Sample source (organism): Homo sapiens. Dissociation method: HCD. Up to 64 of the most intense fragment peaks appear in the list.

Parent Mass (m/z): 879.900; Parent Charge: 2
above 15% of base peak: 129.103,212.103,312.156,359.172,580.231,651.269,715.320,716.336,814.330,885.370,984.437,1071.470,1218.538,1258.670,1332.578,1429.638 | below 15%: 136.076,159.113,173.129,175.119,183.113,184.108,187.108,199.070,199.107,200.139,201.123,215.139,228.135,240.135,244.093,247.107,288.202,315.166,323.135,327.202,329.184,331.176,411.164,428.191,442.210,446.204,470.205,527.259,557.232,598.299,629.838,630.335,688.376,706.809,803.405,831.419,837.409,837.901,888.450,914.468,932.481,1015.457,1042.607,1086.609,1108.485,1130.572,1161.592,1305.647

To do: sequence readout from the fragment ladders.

The precursor sits at m/z 879.900 with charge 2+, so the neutral mass is 1757.785 Da.

With water plus a proton (19.018) as the starting point, the y ladder from the C-terminus reads:
y1 175.119: +156.101 = R
y? 580.231: +405.112 = a gap, not read here
y? 651.269: +71.038 = A
y? 814.330: +163.061 = Y
y? 885.370: +71.040 = A
y? 984.437: +99.067 = V
y? 1071.470: +87.033 = S
y? 1218.538: +147.068 = F
y? 1332.578: +114.040 = N
y? 1429.638: +97.060 = P
Step from the last y ion to MH+: 329.15 = a gap, not read here

Result: <gap 329.15>PNFSVAYA<gap 405.112>R, incomplete where a mass is shown.

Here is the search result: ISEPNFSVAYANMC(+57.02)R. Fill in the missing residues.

The gap of 329.15 is ISE, calculated 329.159.
The gap of 405.112 is NMC(+57.02), calculated 405.114.
Whole peptide: calculated 1757.787 Da, measured 1757.785.

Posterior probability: 99%
Marked peaks: 136.076 (imm. Y), 159.113 (SV-CO internal), 173.129 (a2), 175.119 (y1), 183.113 (b2-H2O), 184.108 (PN-CO internal), 187.108 (SV internal), 201.123 (b2), 212.103 (PN internal), 312.156 (b3-H2O), 359.172 (PNF internal), 446.204 (PNFS internal), 580.231 (y4), 651.269 (y5), 706.809 (y12-NH3++), 715.320 (y12++), 814.330 (y6), 885.370 (y7), 984.437 (y8), 1071.470 (y9), 1218.538 (y10), 1332.578 (y11), 1429.638 (y12)